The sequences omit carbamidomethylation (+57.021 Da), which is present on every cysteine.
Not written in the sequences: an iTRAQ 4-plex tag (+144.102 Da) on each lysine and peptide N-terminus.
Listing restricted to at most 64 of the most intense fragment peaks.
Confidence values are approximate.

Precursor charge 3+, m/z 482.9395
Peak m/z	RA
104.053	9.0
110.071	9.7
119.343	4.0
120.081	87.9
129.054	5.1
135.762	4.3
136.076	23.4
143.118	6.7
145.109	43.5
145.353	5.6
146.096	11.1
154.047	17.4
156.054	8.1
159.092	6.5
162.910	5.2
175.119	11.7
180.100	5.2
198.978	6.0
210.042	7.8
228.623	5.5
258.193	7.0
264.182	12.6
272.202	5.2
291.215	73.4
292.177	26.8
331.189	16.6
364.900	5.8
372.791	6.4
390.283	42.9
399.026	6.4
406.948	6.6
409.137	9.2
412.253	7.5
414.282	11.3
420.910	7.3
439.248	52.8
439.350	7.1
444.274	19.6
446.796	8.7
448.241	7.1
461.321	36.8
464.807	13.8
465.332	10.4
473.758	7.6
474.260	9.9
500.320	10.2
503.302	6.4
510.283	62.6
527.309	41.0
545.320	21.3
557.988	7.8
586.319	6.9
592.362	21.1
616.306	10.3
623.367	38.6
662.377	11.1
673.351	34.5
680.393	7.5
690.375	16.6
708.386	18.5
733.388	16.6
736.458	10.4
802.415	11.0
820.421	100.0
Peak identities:
120.081  immonium F
291.215  y1
145.109  cleaved tag
390.283  y2
527.309  b3-H2O
461.321  y3
136.076  immonium Y
545.320  b3
592.362  y4
444.274  b2
708.386  b4
331.189  b1
690.375  b4-H2O
104.053  immonium M
680.393  a4
159.092  immonium W
Hits:
1) WLTYFMAVK | 0.99
Elemental formula: C66[13C]6H107N13[15N]2O14S | Backbone bonds with an ion: 8 of 8 | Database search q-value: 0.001 | Precursor neutral mass: 1445.797 Da

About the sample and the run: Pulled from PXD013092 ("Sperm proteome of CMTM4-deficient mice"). Taxon: Mus musculus. Conditions of this sample: material: sperm; itraq mix: Cmtm4 knockout and wild type. The digestion used trypsin. Data were collected on Q Exactive.